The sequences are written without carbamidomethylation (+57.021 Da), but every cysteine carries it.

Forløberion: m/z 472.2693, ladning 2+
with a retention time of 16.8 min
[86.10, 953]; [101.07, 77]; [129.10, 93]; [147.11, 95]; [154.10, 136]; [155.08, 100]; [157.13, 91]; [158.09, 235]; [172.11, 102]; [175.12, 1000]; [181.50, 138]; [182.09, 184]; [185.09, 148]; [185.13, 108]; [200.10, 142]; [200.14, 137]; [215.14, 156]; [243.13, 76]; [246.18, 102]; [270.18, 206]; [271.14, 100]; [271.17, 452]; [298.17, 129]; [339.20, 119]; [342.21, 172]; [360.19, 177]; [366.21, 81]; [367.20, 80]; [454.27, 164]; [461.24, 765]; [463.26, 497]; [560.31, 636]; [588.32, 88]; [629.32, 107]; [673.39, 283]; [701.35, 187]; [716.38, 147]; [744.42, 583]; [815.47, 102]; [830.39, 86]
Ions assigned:
175.12 → y1
86.10 → Imm-L/I
461.24 → y5
560.31 → y6
744.42 → y8
463.26 → precursor-H2O^2
673.39 → y7
158.09 → y1-NH3
182.09 → b2-H2O
360.19 → y4
200.10 → b2
185.13 → internal AL
172.11 → a2
815.47 → y9
271.14 → b3
157.13 → internal AL-CO
366.21 → b4-H2O
367.20 → b4-NH3
101.07 → a1
Call: QAALVTGGAR (99%)
Error: -0.7 ppm | Bonds covered: 7 of 9 | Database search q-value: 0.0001 | Protein match: Transmembrane protein (TGME49_278960, A0A125YMC3) | Protein positions: 177-186 | Protein's organism: Toxoplasma gondii | Residues whose order the peaks leave open: G7-A9

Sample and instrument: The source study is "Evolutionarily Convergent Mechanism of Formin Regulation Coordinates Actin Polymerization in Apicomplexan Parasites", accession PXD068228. Origin (species): Toxoplasma gondii ME49. The sample: strain: ME49; extract: in-gel tryptic digest. Proteins were cut into peptides with trypsin. Instrument used: Orbitrap Eclipse.